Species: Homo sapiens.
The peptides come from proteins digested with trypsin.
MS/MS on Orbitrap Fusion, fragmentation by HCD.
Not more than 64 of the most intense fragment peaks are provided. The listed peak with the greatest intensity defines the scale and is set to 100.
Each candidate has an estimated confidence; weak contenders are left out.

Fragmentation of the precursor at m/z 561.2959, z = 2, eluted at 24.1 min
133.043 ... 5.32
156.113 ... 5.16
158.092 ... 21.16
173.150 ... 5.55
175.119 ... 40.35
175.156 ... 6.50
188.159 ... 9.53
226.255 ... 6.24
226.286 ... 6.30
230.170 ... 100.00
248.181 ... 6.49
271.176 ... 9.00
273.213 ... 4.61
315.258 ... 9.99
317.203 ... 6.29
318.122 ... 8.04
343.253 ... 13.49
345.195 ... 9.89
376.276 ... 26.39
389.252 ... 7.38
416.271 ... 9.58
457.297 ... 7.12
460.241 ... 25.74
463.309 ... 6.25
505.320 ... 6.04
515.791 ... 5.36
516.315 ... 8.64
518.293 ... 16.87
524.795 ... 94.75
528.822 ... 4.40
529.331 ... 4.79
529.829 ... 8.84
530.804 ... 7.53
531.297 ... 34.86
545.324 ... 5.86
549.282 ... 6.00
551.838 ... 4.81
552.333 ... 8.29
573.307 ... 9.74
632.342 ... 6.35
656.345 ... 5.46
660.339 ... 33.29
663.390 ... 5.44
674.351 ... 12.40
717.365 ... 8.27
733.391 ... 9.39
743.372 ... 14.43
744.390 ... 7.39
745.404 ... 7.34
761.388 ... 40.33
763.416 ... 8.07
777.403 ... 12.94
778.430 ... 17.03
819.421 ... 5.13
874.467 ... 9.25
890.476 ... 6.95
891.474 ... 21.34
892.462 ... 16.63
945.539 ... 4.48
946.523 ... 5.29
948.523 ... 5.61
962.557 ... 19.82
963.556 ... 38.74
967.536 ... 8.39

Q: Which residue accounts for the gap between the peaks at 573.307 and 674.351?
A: The gap comes to 101.044. The residue that fits is threonine (T), residue mass 101.048.

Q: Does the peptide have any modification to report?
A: Yes, a TMT 6/10/11-plex tag on the N-terminus and carbamidomethylation on C6.

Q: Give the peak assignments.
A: 175.119: y1+; 549.282: y4+; 777.403: y6+; 345.195: b1+; 573.307: b3+; 674.351: b4+; 158.092: y1-NH3+; 318.122: y2-NH3+; 656.345: b4-H2O+; 317.203: a1+; 416.271: a2+; 545.324: a3+; 133.043: immonium C(cam); 230.170: tag ion

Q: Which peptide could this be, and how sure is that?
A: (+229.16)-DVETIC(+57.02)R (high, 95%)

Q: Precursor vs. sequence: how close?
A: Compared with the calculated m/z (561.2948), the error amounts to +2.0 ppm.

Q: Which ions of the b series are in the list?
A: b1, b3 and b4.